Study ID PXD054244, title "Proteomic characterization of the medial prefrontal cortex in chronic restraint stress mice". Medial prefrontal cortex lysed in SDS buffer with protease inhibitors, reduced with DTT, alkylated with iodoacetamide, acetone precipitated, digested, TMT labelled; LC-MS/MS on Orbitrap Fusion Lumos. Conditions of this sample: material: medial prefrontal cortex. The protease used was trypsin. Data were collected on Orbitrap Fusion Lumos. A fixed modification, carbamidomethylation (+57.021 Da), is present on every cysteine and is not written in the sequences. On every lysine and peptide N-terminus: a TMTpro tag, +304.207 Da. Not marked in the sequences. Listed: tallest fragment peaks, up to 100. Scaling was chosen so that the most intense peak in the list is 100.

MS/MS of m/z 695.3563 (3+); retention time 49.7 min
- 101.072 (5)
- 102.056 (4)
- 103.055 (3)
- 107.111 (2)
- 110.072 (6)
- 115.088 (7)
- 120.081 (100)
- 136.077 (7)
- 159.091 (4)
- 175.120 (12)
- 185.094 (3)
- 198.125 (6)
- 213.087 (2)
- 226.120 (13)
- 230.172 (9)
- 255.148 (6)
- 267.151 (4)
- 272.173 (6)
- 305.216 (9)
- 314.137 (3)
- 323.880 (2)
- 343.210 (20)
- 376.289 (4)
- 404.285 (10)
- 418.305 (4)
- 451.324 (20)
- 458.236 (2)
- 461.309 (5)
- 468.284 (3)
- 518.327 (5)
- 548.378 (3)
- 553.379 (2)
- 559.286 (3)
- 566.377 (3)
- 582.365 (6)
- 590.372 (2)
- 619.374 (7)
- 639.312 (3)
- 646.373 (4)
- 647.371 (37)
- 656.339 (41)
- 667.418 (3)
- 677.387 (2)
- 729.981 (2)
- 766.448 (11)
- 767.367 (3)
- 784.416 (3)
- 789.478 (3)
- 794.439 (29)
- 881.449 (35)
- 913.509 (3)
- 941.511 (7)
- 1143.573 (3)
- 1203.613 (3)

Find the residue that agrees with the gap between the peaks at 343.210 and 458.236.
A residue mass of 115.027, that of aspartate (D), matches the observed gap of 115.026.

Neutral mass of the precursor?
Evaluating 3 × (m/z − 1.00728) gives 2083.047 Da.

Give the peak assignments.
175.120: y1 | 272.173: y2 | 343.210: y3 | 458.236: y4 | 559.286: y5 | 656.339: y6 | 881.449: y8 | 404.285: b1 | 461.309: b2 | 518.327: b3 | 647.371: b4 | 794.439: b5 | 941.511: b6 | 1203.613: b8 | 255.148: y2-NH3 | 639.312: y6-NH3 | 767.367: y7-NH3 | 376.289: a1 | 619.374: a4 | 766.448: a5 | 913.509: a6 | 185.094: internal-DP-CO | 198.125: internal-PQ-CO | 213.087: internal-DP | 226.120: internal-PQ | 314.137: internal-PTD | 101.072: Q immonium | 102.056: E immonium | 120.081: F immonium | 305.216: intact tag

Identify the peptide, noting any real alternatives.
* VGGEFFFDPQPTDAPR 0.99

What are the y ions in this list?
y1, y2, y3, y4, y5, y6 and y8.

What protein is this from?
Oxidoreductase NAD-binding domain-containing protein 1 (Oxnad1, Q8VE38), residues 154 to 169.